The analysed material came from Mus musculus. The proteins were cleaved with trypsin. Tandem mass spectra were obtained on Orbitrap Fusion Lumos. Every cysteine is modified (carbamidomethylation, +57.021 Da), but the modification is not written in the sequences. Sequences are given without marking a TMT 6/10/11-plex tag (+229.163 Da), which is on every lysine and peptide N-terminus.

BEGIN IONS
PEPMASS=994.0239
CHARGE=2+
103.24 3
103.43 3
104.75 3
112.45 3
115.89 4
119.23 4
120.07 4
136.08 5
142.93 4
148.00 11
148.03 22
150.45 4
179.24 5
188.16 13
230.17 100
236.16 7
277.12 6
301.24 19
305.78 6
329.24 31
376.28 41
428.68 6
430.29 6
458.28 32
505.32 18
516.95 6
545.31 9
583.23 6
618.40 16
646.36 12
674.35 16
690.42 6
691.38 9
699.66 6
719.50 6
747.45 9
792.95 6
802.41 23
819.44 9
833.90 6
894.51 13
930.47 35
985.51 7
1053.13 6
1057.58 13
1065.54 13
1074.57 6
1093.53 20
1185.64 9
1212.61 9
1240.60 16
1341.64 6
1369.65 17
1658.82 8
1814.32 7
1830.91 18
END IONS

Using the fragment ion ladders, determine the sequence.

Charge 2+ and m/z 994.0239 put the neutral mass of the precursor at 1986.033 Da.

y fragments, read from the C-terminus, starting with one water and one proton (19.018):
y1 376.28: +357.26 = K(+229.16)
y2 505.32: +129.04 = E
y3 618.40: +113.08 = L/I
y4 747.45: +129.05 = E
y5 894.51: +147.06 = F
y6 1057.58: +163.07 = Y
y7 1185.64: +128.06 = Q
y 1658.82: +473.18 = residues not identified by this step
The last y ion falls 328.22 short of MH+, which corresponds to V with the terminal +229.16

From a start of one proton (1.007), the b ions read from the N-terminal end:
b1 329.24: +328.23 = V with the terminal +229.16
b2 458.28: +129.04 = E
b3 545.31: +87.03 = S
b4 674.35: +129.04 = E
b5 802.41: +128.06 = Q
b6 930.47: +128.06 = Q
b7 1093.53: +163.06 = Y
b8 1240.60: +147.07 = F
b9 1369.65: +129.05 = E
Last b ion to MH+ minus water: 599.38 = residues not identified by this step

The spectrum is assigned to VESEQQYFEIEK, calculated mass 1986.035 Da. The masses do not tell L from I, so that choice is not read from the ladders.

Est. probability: 99%
Marked peaks: imm. Y at 136.08 | intact tag at 230.17 | int(FE) at 277.12 | a1 at 301.24 | b1 at 329.24 | y1 at 376.28 | a2 at 430.29 | b2 at 458.28 | y2 at 505.32 | b3 at 545.31 | y3 at 618.40 | a4 at 646.36 | b4 at 674.35 | y4 at 747.45 | b5 at 802.41 | y5 at 894.51 | b6 at 930.47 | p-NH3^2 at 985.51 | y6 at 1057.58 | a7 at 1065.54 | b7 at 1093.53 | y7 at 1185.64 | a8 at 1212.61 | b8 at 1240.60 | a9 at 1341.64 | b9 at 1369.65 | y11 at 1658.82